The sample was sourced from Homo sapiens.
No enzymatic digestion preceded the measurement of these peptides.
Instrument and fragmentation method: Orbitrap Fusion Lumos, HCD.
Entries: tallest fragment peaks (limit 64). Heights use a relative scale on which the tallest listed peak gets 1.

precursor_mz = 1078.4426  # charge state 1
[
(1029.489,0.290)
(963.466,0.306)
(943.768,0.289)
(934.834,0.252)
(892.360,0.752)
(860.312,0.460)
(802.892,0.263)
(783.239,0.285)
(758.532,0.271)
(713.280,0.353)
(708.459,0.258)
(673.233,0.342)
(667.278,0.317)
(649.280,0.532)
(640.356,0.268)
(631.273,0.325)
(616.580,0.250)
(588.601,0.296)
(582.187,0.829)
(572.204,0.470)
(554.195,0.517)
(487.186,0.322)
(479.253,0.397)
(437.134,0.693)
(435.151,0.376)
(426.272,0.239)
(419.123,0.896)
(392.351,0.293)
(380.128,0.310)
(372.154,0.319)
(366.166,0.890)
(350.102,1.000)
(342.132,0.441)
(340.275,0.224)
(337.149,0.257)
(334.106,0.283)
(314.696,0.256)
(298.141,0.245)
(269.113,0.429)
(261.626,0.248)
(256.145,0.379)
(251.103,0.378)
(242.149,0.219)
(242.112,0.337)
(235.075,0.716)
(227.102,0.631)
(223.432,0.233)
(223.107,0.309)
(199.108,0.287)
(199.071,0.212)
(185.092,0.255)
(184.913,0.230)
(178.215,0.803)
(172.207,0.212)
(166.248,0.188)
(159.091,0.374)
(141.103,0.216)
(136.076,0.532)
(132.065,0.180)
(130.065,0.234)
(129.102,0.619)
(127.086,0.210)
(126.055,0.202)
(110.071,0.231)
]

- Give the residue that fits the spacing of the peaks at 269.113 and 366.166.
  The distance between the peaks is 97.053, which fits the residue mass of proline (P), 97.053.

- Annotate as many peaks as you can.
  269.113 = y2+ | 366.166 = y3+ | 479.253 = y4+ | 235.075 = b2+ | 350.102 = b3+ | 437.134 = b4+ | 713.280 = b6+ | 251.103 = y2-H2O+ | 419.123 = b4-H2O+ | 582.187 = b5-H2O+ | 649.280 = b6-CH4SO+ | 136.076 = immonium Y

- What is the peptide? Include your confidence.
  M[Oxidation]SDSYLPSY
Chance of being right: 99%

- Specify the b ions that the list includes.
  b2, b3, b4 and b6.